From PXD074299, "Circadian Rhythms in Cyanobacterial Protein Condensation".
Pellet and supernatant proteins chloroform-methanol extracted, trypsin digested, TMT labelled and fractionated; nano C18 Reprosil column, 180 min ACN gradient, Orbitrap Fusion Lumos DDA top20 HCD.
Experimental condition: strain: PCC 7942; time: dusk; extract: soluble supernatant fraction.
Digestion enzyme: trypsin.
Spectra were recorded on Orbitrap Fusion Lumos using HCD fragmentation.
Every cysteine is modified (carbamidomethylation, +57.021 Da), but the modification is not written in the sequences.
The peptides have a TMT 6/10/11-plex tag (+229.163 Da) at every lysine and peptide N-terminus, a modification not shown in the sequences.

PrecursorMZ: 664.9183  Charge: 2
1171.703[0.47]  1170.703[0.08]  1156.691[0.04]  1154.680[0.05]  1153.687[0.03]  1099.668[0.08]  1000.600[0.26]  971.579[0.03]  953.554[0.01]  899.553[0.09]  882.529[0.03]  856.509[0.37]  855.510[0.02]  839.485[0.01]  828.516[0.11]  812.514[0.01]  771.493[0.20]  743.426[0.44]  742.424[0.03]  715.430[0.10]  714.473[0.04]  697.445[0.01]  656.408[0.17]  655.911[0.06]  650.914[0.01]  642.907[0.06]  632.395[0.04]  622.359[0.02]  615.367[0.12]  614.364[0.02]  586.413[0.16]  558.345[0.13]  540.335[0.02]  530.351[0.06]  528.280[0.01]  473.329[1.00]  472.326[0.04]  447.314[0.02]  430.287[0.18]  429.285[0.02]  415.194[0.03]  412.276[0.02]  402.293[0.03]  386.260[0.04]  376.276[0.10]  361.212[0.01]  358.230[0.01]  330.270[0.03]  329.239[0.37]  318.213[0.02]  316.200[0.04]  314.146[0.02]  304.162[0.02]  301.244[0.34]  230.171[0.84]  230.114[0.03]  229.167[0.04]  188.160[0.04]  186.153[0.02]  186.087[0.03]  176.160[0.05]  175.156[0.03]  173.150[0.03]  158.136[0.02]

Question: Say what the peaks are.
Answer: 186.087 -> int QG | 230.114 -> int TQ | 230.171 -> intact tag | 301.244 -> a1 | 314.146 -> int QGQ | 329.239 -> b1 | 376.276 -> y1 | 402.293 -> a2 | 412.276 -> b2-H2O | 415.194 -> int TQGQ | 430.287 -> b2 | 473.329 -> y2 | 530.351 -> a3 | 540.335 -> b3-H2O | 558.345 -> b3 | 586.413 -> y3 | 615.367 -> b4 | 655.911 -> precursor-H2O^2+ | 656.408 -> precursor-NH3^2+ | 697.445 -> y4-NH3 | 714.473 -> y4 | 715.430 -> a5 | 743.426 -> b5 | 771.493 -> y5 | 828.516 -> a6 | 839.485 -> b6-NH3 | 856.509 -> b6 | 882.529 -> y6-NH3 | 899.553 -> y6 | 953.554 -> b7 | 1000.600 -> y7

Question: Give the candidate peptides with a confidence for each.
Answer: VTQGQLPK (99%)

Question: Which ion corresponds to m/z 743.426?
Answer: m/z: 743.426 | Ion: b5 | Description: the first 5 residues (VTQGQ), charge 1+